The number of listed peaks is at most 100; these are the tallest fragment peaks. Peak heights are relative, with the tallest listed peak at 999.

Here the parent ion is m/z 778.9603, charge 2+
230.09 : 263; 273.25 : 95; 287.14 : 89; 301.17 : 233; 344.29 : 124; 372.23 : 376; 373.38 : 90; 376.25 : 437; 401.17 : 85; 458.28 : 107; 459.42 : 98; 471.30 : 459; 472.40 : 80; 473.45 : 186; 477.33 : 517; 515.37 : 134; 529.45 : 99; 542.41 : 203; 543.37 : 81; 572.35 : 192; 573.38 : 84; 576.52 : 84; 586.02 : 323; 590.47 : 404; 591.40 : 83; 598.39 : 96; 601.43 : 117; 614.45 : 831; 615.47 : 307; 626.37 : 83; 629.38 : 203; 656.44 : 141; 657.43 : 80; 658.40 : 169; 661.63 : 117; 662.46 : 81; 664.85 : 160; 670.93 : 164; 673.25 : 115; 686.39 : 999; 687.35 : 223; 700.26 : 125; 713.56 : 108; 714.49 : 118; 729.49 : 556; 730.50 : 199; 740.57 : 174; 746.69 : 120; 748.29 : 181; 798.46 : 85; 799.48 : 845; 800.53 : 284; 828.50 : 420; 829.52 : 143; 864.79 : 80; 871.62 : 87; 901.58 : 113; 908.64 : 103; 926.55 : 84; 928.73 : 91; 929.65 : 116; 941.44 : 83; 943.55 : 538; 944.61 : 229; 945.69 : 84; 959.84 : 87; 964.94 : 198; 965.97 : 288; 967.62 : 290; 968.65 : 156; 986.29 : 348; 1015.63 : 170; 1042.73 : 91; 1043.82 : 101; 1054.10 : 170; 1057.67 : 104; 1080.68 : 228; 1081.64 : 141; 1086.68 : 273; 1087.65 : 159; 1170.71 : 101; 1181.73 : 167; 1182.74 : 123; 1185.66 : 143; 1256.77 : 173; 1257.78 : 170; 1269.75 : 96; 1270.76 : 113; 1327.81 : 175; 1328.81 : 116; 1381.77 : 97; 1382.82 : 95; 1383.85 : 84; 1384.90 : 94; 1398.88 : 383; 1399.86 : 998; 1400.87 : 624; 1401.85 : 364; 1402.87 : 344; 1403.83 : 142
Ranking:
1) [TMT6plex]-GGGGGGGGLPALTK[TMT6plex]: 99%
Formula: C62[13C]8H119N17[15N]2O20
Calculated mass: 1555.9088 Da
Bond coverage: 13 of 13
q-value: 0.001
Neutral mass: 1555.906 Da
Marked peaks: 376.25 y1 | 477.33 y2 | 590.47 y3 | 661.63 y4 | 871.62 y6 | 928.73 y7 | 1042.73 y9 | 1270.76 y13 | 287.14 b1 | 344.29 b2 | 401.17 b3 | 458.28 b4 | 515.37 b5 | 572.35 b6 | 629.38 b7 | 686.39 b8 | 799.48 b9 | 1080.68 b12 | 1181.73 b13 | 740.57 y5-H2O | 967.62 b11 or y8-H2O | 591.40 y3 13C | 687.35 b8 13C | 800.53 b9 13C | 1081.64 b12 13C | 1182.74 b13 13C

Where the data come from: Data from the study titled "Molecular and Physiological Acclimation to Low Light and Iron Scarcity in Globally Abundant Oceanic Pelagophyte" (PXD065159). The sample material stems from Pelagomonas calceolata. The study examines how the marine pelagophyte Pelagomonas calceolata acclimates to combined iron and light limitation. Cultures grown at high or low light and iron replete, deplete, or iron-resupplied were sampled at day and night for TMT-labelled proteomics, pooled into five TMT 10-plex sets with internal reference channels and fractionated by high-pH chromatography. Recorded for this sample: strain: CCMP1756; material: cells; medium: Aquil synthetic seawater; mixed conditions: iron replete, deplete and resupply at high and low light, day and night, plus pooled reference; fraction: 4. Digestion protease: trypsin. The fragmentation method was CID, and the measurements were made on LTQ Orbitrap Velos. The fragment scans are low resolution (about ±0.5 m/z).